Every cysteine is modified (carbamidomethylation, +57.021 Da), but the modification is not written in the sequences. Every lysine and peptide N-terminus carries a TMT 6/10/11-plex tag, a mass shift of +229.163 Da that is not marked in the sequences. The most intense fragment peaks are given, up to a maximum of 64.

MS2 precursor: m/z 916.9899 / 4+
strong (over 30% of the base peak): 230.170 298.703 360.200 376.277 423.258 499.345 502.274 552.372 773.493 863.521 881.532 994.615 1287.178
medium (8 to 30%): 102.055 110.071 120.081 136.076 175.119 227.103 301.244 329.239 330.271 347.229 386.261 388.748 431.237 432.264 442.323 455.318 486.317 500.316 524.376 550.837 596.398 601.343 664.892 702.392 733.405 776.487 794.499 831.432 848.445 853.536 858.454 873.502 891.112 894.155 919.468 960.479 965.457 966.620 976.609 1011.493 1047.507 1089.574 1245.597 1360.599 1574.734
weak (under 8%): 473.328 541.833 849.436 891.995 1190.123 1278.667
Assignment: VLGPPTSIPPKPPGPVTIDS[Phospho]ESEETVAAGQR
Confidence: 90%
Also possible: VLGPPTSIPPKPPGPVT[Phospho]IDSESEETVAAGQR (5%)
PTMs: phosphorylation on S20; Elemental formula: C153[13C]8H265N38[15N]2O54P; Monoisotopic mass: 3663.9167 Da; Precursor mass error: +3.8 ppm; Intensity explained: 67%; Source protein: peptidylprolyl isomerase (Fkbp15, A0A8I6A7U0); Residues: 1034-1064; Organism: Rattus norvegicus; Observed mass: 3663.930 Da; Order taken from the database: P5-T6, P9-K11, P12-E21, G29-Q30
Annotated peaks under the best match: 499.35: b(3) | 881.53: b(7) | 230.17: tag ion | 863.52: b(7)-H2O | 502.27: y(5) | 994.62: b(8) | 773.49: b(11)++ | 552.37: internal PPK | 1287.18: y(23)-H3PO4++ | 360.20: y(3) | 702.39: y(7) | 442.32: b(2) | 831.43: y(8) | 431.24: y(4) | 1047.51: y(10) | 175.12: y(1) | 1011.49: y(20)-H3PO4++ | 329.24: b(1) | 601.34: y(6) | 1360.60: y(13)-H3PO4 | 960.48: y(9) | 596.40: b(4) | 794.50: b(6) | 455.32: internal PK | 966.62: a(8) | 853.54: a(7) | 1574.73: y(15)-H3PO4 | 976.61: b(8)-H2O | 102.06: E immonium | 776.49: b(6)-H2O | 891.11: y(23)+++ | 301.24: a(1) | 1190.12: y(21)-H3PO4++

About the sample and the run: The sample under study is from Rattus norvegicus. Sample details: strain: INS-1E; material: cell lysate; medium: Krebs-Ringer bicarbonate HEPES buffer; extract: TiO2 phosphopeptide-enriched; multiplexed conditions: high glucose 16.7 mM and low glucose 2.5 mM at 5, 30 and 60 min. Protein digestion was performed with trypsin. Note that the instrument was LTQ Orbitrap Elite.